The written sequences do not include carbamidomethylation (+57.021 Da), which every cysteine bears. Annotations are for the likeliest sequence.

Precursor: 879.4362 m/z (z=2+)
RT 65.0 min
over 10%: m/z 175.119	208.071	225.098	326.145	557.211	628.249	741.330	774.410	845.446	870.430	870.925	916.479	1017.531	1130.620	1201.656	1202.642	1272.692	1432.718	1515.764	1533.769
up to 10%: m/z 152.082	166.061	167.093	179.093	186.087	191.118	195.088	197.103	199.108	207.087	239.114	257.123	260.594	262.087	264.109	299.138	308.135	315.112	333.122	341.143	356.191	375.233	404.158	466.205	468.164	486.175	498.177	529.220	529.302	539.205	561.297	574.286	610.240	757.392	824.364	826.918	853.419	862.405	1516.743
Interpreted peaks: 175.119 y_1 | 375.233 y_3 | 561.297 y_5 | 774.410 y_7 | 845.446 y_8 | 916.479 y_9 | 1017.531 y_10 | 1130.620 y_11 | 1201.656 y_12 | 1272.692 y_13 | 1432.718 y_14 | 1533.769 y_15 | 225.098 b_2 | 326.145 b_3 | 486.175 b_4 | 557.211 b_5 | 628.249 b_6 | 741.330 b_7 | 1515.764 y_15-H2O | 1516.743 y_15-NH3 | 826.918 y_16-H2O(2+) | 207.087 b_2-H2O | 308.135 b_3-H2O | 468.164 b_4-H2O | 539.205 b_5-H2O | 610.240 b_6-H2O | 824.364 b_8-H2O | 197.103 a_2 | 529.220 a_5 | 870.430 precursor-H2O(2+) | 870.925 precursor-NH3(2+) | 186.087 internal AN | 239.114 internal HT | 257.123 internal AAN | 262.087 internal TC | 315.112 internal TCA-H2O | 333.122 internal TCA | 356.191 internal AANV | 404.158 internal TCAA
Putative peptide: SHTCAALTAANVGETVR
Confidence: secure
Alternatives: none found
Modified residues: only the fixed ones
Elemental formula: C71H120N24O26S
Precursor error: +3.0 ppm
Matched intensity: 87%
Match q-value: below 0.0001
Protein match: Aspartate--tRNA(Asp/Asn) ligase (aspS, Q5LUX6)
Taxon: Ruegeria pomeroyi
Measured neutral mass: 1756.858 Da
Order taken from the database: S1-H2, N11-V12, G13-E14, T15-V16

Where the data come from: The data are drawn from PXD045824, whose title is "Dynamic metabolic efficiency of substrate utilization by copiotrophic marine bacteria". The study covers Alteromonas macleodii and Ruegeria pomeroyi DSS-3. The proteins underwent trypsin digestion. Which instrument? Orbitrap Fusion.